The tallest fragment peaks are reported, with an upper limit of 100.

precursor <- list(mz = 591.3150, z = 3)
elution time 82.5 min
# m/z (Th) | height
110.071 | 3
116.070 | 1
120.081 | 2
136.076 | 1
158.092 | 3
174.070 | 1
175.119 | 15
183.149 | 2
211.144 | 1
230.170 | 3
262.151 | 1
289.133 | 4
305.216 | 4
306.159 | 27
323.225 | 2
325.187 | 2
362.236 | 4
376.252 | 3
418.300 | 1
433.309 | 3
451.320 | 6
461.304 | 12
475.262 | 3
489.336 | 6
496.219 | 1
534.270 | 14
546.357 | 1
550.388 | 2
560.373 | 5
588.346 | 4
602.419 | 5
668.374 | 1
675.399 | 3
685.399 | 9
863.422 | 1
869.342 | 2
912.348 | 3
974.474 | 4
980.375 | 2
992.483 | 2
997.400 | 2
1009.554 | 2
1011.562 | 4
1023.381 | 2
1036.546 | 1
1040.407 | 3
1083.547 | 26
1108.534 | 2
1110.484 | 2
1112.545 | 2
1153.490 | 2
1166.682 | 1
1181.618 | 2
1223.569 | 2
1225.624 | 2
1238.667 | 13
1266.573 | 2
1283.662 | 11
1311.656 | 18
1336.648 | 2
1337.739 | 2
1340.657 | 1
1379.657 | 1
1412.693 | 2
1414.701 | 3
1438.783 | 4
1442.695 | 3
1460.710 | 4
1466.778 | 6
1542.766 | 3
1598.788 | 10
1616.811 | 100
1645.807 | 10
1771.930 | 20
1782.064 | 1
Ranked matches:
  (tmtpro)-ALLIQGSNDVEMR + a sodium ion in place of a proton (+21.982 Da) (site open) 0.90
Organism: Mus musculus
Observed mass: 1770.923 Da
Explained peaks:
158.092	y1-NH3
175.119	y1
289.133	y2-NH3
305.216	tag ion
306.159	y2
376.252	b1
489.336	b2
534.270	y4
602.419	b3
912.348	y8-NH3
1040.407	y9-NH3
1153.490	y10-NH3
1238.667	b9
1266.573	y11-NH3
1337.739	b10
1379.657	y12-NH3
1438.783	a11
1466.778	b11
1771.930	prec

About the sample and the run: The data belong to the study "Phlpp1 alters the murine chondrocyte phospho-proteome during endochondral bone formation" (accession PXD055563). The specimen is from Mus musculus. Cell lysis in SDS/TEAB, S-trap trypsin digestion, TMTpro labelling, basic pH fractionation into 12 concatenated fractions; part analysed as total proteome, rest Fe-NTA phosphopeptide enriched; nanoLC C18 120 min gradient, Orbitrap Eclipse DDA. Experimental condition: material: chondrocytes; extract: total protein (unenriched); fraction: 07. The digestion used trypsin.